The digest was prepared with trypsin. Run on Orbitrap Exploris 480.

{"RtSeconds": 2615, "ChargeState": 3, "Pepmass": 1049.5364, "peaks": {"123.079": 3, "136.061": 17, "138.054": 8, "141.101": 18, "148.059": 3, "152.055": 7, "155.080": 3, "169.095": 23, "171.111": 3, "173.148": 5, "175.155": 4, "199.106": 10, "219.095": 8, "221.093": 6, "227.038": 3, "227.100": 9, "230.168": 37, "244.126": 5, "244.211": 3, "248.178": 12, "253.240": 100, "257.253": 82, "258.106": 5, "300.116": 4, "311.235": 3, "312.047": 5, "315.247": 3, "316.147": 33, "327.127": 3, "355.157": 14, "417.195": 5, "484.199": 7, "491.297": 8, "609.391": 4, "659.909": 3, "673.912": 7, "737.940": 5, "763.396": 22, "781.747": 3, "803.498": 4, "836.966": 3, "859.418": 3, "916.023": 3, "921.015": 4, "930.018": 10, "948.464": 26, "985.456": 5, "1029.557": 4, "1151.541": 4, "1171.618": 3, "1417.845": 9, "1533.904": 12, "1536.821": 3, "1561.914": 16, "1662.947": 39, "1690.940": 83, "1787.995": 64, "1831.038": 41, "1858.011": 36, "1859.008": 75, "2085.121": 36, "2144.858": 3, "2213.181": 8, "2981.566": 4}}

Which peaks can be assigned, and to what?
148.059 [y1] | 219.095 [y2] | 230.168 [whole tag] | 258.106 [int. EAG] | 316.147 [y3] | 355.157 [int. PEQ] | 417.195 [y4] | 484.199 [int. PEQE] | 609.391 [b5++] | 673.912 [b6++] | 737.940 [b8++] | 803.498 [b3] | 836.966 [b10-H2O++] | 921.015 [b12-H2O++] | 930.018 [b12++] | 1171.618 [b16++] | 1417.845 [b7] | 1533.904 [a9] | 1561.914 [b9] | 1662.947 [a10] | 1690.940 [b10] | 1787.995 [b11] | 2085.121 [b14] | 2213.181 [b15]

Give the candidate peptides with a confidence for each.
[TMT6plex]-SK[TMT6plex]EGK[TMT6plex]EAGSEPAPEQESTEATPAE
Certainty: 0.99